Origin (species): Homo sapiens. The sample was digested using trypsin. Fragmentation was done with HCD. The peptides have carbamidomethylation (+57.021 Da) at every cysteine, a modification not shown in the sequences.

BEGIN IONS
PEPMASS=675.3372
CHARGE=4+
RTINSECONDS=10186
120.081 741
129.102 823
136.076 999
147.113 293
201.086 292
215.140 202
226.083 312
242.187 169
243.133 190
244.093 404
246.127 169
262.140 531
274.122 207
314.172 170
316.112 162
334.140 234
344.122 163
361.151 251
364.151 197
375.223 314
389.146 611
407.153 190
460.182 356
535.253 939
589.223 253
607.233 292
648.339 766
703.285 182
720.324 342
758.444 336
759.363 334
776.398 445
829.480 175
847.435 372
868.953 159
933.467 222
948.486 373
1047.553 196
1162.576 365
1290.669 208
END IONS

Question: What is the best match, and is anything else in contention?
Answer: ENYAELLEDAFLKN(deam)VTAQICIDK [very high]

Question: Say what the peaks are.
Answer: immonium Y at 136.076, y4+ at 535.253, y1-H2O+ at 129.102, y5+ at 648.339, immonium F at 120.081, b3-H2O+ at 389.146, y2+ at 262.140, y6+ at 776.398, b2+ at 244.093, y8+ at 948.486, y7+ at 847.435, y10+ at 1162.576, b4-H2O+ at 460.182, b6+ at 720.324, y6-NH3+ at 759.363, y3+ at 375.223, b2-H2O+ at 226.083, y1+ at 147.113, internal AE at 201.086, b5+ at 607.233, b5-H2O+ at 589.223, internal DAF at 334.140, y16++ at 933.467, y11+ at 1290.669, internal IC at 274.122, internal EL-CO at 215.140, internal YAE at 364.151, y9+ at 1047.553, internal EL at 243.133, b3+ at 407.153, b6-NH3+ at 703.285, internal AEL at 314.172, internal IC-CO at 246.127, internal LK at 242.187, internal EDA at 316.112, y15++ at 868.953